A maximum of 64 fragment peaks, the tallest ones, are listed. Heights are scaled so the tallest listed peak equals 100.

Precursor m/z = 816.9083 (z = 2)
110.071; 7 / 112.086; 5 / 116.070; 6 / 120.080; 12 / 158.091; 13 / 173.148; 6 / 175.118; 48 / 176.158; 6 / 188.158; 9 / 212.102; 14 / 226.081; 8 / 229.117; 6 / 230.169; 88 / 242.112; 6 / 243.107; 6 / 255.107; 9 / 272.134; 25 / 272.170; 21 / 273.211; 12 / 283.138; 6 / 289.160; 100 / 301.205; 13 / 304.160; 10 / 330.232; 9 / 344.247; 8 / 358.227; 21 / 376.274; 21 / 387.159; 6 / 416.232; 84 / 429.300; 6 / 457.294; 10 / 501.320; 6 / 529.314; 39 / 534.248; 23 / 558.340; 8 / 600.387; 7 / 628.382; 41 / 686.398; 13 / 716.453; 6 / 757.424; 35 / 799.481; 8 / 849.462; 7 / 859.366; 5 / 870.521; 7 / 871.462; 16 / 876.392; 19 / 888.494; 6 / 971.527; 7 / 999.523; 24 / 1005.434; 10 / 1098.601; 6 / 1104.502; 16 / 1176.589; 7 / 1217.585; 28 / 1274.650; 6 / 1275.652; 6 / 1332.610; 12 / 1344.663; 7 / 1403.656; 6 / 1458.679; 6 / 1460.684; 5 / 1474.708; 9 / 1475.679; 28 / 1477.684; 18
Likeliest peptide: (+229.16)-ADIVENQVMDNR, 99%
PTMs: a TMT 6/10/11-plex tag on the N-terminus
Formula: C64[13C]4H114N19[15N]O24S
Theoretical neutral mass: 1631.8140 Da
Precursor mass error: -7.3 ppm
Cleavages seen: 10 of 11
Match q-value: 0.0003
Precursor neutral mass: 1631.802 Da
Ion assignments:
110.071; 7 "?" / 112.086; 5 "immonium R-17" / 116.070; 6 "?" / 120.080; 12 "?" / 158.091; 13 "y(1)-17" / 173.148; 6 "?" / 175.118; 48 "y(1)" / 176.158; 6 "?" / 188.158; 9 "?" / 212.102; 14 "?" / 226.081; 8 "?" / 229.117; 6 "internal DI" / 230.169; 88 "whole tag" / 242.112; 6 "?" / 243.107; 6 "internal NQ" / 255.107; 9 "?" / 272.134; 25 "y(2)-17" / 272.170; 21 "?" / 273.211; 12 "a(1)" / 283.138; 6 "?" / 289.160; 100 "y(2)" / 301.205; 13 "b(1)" / 304.160; 10 "?" / 330.232; 9 "?" / 344.247; 8 "?" / 358.227; 21 "?" / 376.274; 21 "?" / 387.159; 6 "y(3)-17" / 416.232; 84 "b(2)" / 429.300; 6 "?" / 457.294; 10 "?" / 501.320; 6 "a(3)" / 529.314; 39 "b(3)" / 534.248; 23 "?" / 558.340; 8 "?" / 600.387; 7 "a(4)" / 628.382; 41 "b(4)" / 686.398; 13 "?" / 716.453; 6 "?" / 757.424; 35 "b(5)" / 799.481; 8 "?" / 849.462; 7 "?" / 859.366; 5 "y(7)-17" / 870.521; 7 "?" / 871.462; 16 "b(6)" / 876.392; 19 "y(7)" / 888.494; 6 "?" / 971.527; 7 "a(7)" / 999.523; 24 "b(7)" / 1005.434; 10 "y(8)" / 1098.601; 6 "b(8)" / 1104.502; 16 "y(9)" / 1176.589; 7 "?" / 1217.585; 28 "y(10)" / 1274.650; 6 "?" / 1275.652; 6 "?" / 1332.610; 12 "y(11)" / 1344.663; 7 "b(10)" / 1403.656; 6 "?" / 1458.679; 6 "?" / 1460.684; 5 "?" / 1474.708; 9 "?" / 1475.679; 28 "?" / 1477.684; 18 "?"
Looks chimeric with: (+229.16)-QVTQLAIDTEER (2+, m/z 816.44): y(2) 304.160, b(2) 457.294, y(4) 534.248, b(3) 558.340, b(4) 686.398, b(5) 799.481, b(6) 870.521, y(11) 1274.650

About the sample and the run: Digestion of the proteins employed trypsin. Dissociation method: HCD.